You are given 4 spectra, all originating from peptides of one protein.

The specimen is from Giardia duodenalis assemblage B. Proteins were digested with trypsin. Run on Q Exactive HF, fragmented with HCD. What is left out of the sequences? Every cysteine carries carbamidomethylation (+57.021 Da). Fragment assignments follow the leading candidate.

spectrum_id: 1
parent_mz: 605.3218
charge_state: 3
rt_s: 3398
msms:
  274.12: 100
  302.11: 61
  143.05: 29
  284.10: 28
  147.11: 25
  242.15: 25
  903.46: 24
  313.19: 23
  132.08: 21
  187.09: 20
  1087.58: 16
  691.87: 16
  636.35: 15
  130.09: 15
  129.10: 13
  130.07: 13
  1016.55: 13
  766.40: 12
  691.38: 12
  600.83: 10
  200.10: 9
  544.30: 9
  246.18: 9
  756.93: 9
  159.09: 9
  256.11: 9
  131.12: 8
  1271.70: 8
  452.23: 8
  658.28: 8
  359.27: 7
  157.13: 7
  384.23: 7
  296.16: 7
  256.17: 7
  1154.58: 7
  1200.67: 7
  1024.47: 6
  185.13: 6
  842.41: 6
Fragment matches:
147.11 y1 +K
246.18 y2 +V
359.27 y3 +L
766.40 y6 +EYD
903.46 y7 +H
452.23 y7++
1016.55 y8 +L
1087.58 y9 +A
544.30 y9++
1200.67 y10 +I
600.83 y10++
1271.70 y11 +A
636.35 y11++
756.93 y13++ +LQ
302.11 b2 +DW
129.10 y1-H2O
130.09 y1-NH3
691.38 y12-H2O++
691.87 y12-NH3++
284.10 b2-H2O
274.12 a2
157.13 internal-AI-CO
185.13 internal-AI
200.10 internal-QA
242.15 internal-LQ
256.17 internal-AIA
313.19 internal-LQA
384.23 internal-QAIA
159.09 imm(W)
Peptide matches:
- DWLQAIALHEYDLVK | very high, 99%

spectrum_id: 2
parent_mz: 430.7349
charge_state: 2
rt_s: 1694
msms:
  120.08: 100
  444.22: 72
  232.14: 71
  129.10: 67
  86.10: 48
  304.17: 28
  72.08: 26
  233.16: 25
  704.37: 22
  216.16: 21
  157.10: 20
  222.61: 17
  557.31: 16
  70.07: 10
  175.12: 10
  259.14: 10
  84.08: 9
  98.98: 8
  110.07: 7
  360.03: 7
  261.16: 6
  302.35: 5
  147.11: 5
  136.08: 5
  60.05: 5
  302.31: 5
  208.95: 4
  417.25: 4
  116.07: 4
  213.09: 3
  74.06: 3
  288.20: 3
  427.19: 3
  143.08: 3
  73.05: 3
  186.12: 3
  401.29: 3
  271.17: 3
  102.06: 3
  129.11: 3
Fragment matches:
175.12 y1 +R
232.14 y2 +G
444.22 y4 +PD
222.61 y4++
557.31 y5 +L
704.37 y6 +F
157.10 b2 +GV
304.17 b3 +F
417.25 b4 +L
427.19 y4-NH3
129.10 a2
213.09 internal-PD
233.16 internal-FL-CO
261.16 internal-FL
70.07 imm(P)
72.08 imm(V)
86.10 imm(L/I)
120.08 imm(F)
129.11 imm(R)
Peptide matches:
- GVFLPDGR | very high, 99%

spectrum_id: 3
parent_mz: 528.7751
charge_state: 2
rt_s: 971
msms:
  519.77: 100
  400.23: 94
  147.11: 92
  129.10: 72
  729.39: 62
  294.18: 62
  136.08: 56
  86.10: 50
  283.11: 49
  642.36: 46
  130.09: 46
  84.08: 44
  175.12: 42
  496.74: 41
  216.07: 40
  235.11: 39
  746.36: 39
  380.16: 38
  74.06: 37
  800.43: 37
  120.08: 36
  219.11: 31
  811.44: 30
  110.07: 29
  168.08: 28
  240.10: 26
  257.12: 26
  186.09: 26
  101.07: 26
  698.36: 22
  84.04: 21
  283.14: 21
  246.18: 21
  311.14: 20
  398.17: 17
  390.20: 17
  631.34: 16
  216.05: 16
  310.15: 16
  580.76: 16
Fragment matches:
175.12 y1 +R
400.23 y4 +GPA
642.36 y6 +IE
729.39 y7 +S
800.43 y8 +A
186.09 b2 +QG
257.12 b3 +A
168.08 b2-H2O
240.10 b3-NH3
310.15 b4-H2O
311.14 b4-NH3
398.17 b5-NH3
101.07 a1
519.77 prec-H2O++
84.04 imm(E-H2O)
86.10 imm(L/I)
Peptide matches:
- QGAASIEGPAR | very high, 99%

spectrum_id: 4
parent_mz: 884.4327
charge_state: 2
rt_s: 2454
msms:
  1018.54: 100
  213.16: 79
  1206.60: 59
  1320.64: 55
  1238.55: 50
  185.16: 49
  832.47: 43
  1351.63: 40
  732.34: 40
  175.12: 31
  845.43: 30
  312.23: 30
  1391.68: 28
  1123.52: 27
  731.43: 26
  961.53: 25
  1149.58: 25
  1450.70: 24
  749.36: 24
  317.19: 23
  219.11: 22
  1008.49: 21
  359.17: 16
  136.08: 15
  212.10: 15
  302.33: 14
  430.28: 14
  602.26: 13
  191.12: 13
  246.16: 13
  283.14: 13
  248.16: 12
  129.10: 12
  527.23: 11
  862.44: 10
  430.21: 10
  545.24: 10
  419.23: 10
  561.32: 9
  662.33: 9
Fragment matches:
175.12 y1 +R
246.16 y2 +A
317.19 y3 +A
430.28 y4 +L
561.32 y5 +M
731.43 y7 +GL
832.47 y8 +T
961.53 y9 +E
1018.54 y10 +G
1149.58 y11 +M
1206.60 y12 +G
1320.64 y13 +N
1391.68 y14 +A
219.11 b2 +FA
359.17 b4-H2O
430.21 b5-H2O
545.24 b6-NH3
602.26 b7-NH3
191.12 a2
Peptide matches:
- FAGTANGMGETGLMLAAR | very high, 99%

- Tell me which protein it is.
  Protein 21.1 (QR46_3040, A0A132NS83).

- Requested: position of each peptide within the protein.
  DWLQAIALHEYDLVK (49-63), FAGTANGMGETGLMLAAR (69-86), GVFLPDGR (133-140), QGAASIEGPAR (477-487).

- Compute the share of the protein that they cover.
  52 out of 721 residues (7%).